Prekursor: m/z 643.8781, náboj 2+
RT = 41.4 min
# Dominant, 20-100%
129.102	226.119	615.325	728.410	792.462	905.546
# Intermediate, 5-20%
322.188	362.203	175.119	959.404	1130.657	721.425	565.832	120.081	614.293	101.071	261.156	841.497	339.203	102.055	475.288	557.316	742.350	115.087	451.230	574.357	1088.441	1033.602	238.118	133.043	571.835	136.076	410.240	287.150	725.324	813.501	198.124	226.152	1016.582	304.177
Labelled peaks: 261.156 (y(3)), 362.203 (y(4)), 475.288 (y(5)), 574.357 (y(6)), 721.425 (y(7)), 792.462 (y(8)), 905.546 (y(9)), 1033.602 (y(10)), 1130.657 (y(11)), 565.832 (y(11)^2), 1016.582 (y(10)-NH3), 557.316 (y(11)-NH3^2), 129.102 (a(1)), 226.152 (a(2)), 198.124 (int. PQ-CO), 226.119 (int. PQ), 339.203 (int. PQI), 410.240 (int. PQIA), 101.071 (Imm-Q), 120.081 (Imm-F)
Shortlist:
1. (cam)-VPQIAFVITGGK: fairly high
Mods: carbamidomethylation on the N-terminus; Molecular formula: C60H99N15O16; Theoretical neutral mass: 1285.7394 Da; Mass error: +1.7 ppm; Precursor neutral mass: 1285.742 Da

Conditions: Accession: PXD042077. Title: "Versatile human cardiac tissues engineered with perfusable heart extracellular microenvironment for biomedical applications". The sample was sourced from Sus scrofa domesticus. Experimental condition: material: decellularized heart extracellular matrix hydrogel. Enzyme used for proteolysis: trypsin. MS/MS on Q Exactive HF, fragmentation by HCD.